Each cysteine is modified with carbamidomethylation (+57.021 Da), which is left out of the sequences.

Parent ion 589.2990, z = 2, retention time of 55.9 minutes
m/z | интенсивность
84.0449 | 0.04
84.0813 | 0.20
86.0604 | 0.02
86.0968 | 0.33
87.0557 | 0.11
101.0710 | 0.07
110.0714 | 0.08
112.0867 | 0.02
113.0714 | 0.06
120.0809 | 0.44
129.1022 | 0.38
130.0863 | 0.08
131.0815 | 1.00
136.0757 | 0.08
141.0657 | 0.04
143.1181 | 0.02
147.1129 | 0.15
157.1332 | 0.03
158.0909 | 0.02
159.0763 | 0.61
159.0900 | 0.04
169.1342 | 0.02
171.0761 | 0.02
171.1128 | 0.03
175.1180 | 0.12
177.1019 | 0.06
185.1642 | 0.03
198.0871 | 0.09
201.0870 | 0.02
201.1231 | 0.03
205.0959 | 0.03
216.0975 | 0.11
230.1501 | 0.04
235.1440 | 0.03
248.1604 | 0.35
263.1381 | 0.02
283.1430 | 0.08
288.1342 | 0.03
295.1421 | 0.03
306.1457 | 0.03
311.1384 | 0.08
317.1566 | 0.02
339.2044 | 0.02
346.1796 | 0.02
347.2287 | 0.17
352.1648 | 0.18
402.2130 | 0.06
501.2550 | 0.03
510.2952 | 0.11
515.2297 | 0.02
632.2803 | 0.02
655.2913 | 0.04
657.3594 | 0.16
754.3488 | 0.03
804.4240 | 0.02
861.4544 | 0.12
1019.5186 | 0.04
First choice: SAGTGFFYVTK, probability 99%
Modifications: none
Elemental formula: C56H80N12O16
Calculated mass: 1176.5815 Da
Cleavages seen: 9 of 10
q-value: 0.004
Neutral mass: 1176.583 Da
Cleavage: one end was not made by the enzyme
Annotation: y1 +K 147.1129 | y2 +T 248.1604 | y3 +V 347.2287 | y4 +Y 510.2952 | y5 +F 657.3594 | y6 +F 804.4240 | y7 +G 861.4544 | y9 +GT 1019.5186 | b2 +SA 159.0763 | b3 +G 216.0975 | y1-H2O 129.1022 | y1-NH3 130.0863 | y2-H2O 230.1501 | y9-H2O^2 501.2550 | b2-H2O 141.0657 | b3-H2O 198.0871 | a2 131.0815 | internal GF-CO 177.1019 | internal VT 201.1231 | internal GF 205.0959 | internal YV-CO 235.1440 | internal YV 263.1381 | internal FY-CO 283.1430 | internal TGF-H2O 288.1342 | internal FF 295.1421 | internal TGF 306.1457 | internal FY 311.1384 | internal GFF 352.1648 | internal GFFY 515.2297 | imm. K-NH3 84.0813 | imm. F 120.0809 | imm. Y 136.0757

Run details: The biological source of the sample is Hyphomicrobium sp. MC8b. Conditions of this sample: strain: MC8b; material: cells; medium: mineral minimal medium; time: exponential phase; genome: PRJEB40967. Protease used: trypsin. Recorded on Q Exactive HF.